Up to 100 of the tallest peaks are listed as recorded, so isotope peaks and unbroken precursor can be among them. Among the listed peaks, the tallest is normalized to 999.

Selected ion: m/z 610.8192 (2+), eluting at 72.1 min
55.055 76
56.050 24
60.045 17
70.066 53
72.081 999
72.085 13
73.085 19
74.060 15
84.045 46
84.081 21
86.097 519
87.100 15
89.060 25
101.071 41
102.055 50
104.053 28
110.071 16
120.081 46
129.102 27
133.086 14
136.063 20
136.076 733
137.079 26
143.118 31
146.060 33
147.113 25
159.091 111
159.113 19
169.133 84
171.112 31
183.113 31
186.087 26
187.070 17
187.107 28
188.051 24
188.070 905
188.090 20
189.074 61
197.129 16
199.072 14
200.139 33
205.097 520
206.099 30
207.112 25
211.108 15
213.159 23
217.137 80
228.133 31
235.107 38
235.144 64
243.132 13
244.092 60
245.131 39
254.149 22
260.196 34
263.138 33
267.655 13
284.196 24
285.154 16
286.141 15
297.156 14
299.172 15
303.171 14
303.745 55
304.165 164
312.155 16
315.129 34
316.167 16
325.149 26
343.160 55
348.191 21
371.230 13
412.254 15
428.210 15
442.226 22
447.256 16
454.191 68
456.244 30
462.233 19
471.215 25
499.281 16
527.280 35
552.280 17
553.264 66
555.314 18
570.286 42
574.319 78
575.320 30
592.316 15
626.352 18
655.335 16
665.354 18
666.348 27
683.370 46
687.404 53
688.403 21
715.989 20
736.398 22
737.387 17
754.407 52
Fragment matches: y1 +W at 205.097; y2 +V at 304.165; b2 +QV at 228.133; b3 +G at 285.154; b5 +GE at 471.215; b6 +V at 570.286; b7 +L at 683.370; b8 +A at 754.407; b2-NH3 at 211.108; b4-NH3 at 325.149; b5-NH3 at 454.191; b6-H2O at 552.280; b6-NH3 at 553.264; b7-H2O at 665.354; b7-NH3 at 666.348; b8-H2O at 736.398; b8-NH3 at 737.387; a1 at 101.071; a2 at 200.139; internal GE at 187.070; internal AY-CO at 207.112; internal VL at 213.159; internal AY at 235.107; internal YV-CO at 235.144; internal GGE at 244.092; internal YV at 263.138; internal VLA at 284.196; internal GEV at 286.141; internal VGGE at 343.160; internal LAY at 348.191; internal VLAY at 447.256; imm(V) at 72.081; imm(E-H2O) at 84.045; imm(L/I) at 86.097; imm(E) at 102.055; imm(Y) at 136.076; imm(W) at 159.091; imm(V) M+1 at 73.085; imm(L/I) M+1 at 87.100; imm(Y) M+1 at 137.079; y1 M+1 at 206.099
First choice: QVGGEVLAYVW
Probability: 99%
Not ruled out: n/a
Mods: none | Calculated monoisotopic mass: 1219.6237 Da | Intensity explained: 62% | Bonds covered: 8 of 10 | Protein match: Small ribosomal subunit protein uS8 (rpsH, A0A3F3HFK0) | Location: 122-132 | Taxon: Fructobacillus tropaeoli | Measured neutral mass: 1219.624 Da | Order not fixed by the main ion series: Q1-V2, G4-E5

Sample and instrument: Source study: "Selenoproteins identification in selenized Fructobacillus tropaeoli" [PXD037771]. Sample source (organism): Fructobacillus tropaeoli. Sample details: strain: CRL 2034; material: cell-free extract; medium: MRSf; time: 24 h growth; extract: size-exclusion chromatography selenium peak fraction, trypsin digest. Proteins were subjected to digestion with trypsin. How were the spectra acquired? On Q Exactive HF, using HCD.